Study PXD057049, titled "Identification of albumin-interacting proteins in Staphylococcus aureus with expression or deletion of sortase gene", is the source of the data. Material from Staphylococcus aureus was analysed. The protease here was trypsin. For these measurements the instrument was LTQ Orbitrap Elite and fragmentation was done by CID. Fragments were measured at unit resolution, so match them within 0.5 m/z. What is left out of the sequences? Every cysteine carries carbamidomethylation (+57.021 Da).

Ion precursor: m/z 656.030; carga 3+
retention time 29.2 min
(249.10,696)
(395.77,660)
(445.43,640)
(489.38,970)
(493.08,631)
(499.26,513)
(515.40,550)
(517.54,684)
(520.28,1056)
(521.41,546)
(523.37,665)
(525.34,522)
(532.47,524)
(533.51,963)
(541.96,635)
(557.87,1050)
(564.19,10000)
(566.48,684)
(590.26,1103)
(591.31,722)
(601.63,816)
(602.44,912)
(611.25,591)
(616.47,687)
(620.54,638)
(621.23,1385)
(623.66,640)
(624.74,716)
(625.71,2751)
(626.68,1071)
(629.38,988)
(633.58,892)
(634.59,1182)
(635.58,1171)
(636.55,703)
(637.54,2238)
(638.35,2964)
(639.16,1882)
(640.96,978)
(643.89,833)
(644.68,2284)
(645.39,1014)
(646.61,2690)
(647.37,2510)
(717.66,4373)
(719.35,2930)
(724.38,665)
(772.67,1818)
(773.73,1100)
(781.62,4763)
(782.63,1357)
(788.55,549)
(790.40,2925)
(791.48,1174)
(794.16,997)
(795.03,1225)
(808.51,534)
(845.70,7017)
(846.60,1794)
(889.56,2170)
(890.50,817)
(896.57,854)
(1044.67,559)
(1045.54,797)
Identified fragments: y4 (489.38) | y5 +T (590.26) | y6 +E (719.35) | y7 +A (790.40) | y8 +V (889.56) | y8^2 (445.43) | y10 +GV (1045.54) | y10^2 (523.37) | y12^2 +QI (643.89) | y13^2 +F (717.66) | y14^2 +Q (781.62) | y15^2 +K (845.70) | y15^3 (564.19) | b6 (808.51) | b16^2 (896.57) | a2 (249.10) | y7 isotope (791.48) | y8 isotope (890.50)
Leading candidate: YLKQFQIGVVAETGKER
Confidence in the match: very high, 99%
Mods: none; Formula: C89H144N24O26; Theoretical neutral mass: 1965.0684 Da; Backbone bonds with an ion: 12 of 16; Source protein: Aerobic glycerol-3-phosphate dehydrogenase (glpD, Q99UH2)